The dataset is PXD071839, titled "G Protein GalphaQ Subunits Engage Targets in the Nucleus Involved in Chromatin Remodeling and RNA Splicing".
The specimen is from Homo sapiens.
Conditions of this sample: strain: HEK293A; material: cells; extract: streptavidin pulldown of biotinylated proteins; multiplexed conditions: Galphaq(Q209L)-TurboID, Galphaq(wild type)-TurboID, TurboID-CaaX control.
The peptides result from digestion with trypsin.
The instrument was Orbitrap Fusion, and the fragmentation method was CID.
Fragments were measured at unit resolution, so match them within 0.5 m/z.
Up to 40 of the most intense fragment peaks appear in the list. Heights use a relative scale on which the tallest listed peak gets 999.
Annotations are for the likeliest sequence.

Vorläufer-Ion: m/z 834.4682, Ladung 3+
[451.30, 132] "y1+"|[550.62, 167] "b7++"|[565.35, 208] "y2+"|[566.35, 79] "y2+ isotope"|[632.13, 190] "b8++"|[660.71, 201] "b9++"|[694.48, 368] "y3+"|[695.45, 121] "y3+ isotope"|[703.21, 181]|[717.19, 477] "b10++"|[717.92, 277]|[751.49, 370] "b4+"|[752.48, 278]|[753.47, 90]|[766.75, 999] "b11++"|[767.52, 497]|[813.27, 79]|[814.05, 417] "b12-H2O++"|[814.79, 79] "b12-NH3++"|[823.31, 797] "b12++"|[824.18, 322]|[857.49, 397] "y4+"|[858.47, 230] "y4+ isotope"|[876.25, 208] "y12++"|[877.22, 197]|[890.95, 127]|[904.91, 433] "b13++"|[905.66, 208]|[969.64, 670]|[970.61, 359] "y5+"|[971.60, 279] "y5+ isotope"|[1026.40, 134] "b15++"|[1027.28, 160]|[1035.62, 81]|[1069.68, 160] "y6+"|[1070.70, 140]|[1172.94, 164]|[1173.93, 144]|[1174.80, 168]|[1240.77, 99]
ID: (tmtpro)-FSLVPHNYGLVLYENK(tmtpro) (99%)
Modified residues: a TMTpro tag on the N-terminus and a TMTpro tag on K16
Elemental formula: C106[13C]14H183N23[15N]4O30
Monoisotopic mass: 2500.3975 Da
Explained intensity: 64%
Protein match: Protein Niban 2 (NIBAN2, Q96TA1)
Position in protein: 89-104
Taxon: Homo sapiens
Neutral mass: 2500.383 Da
Order not shown by the fragments: F1-V4, P5-N7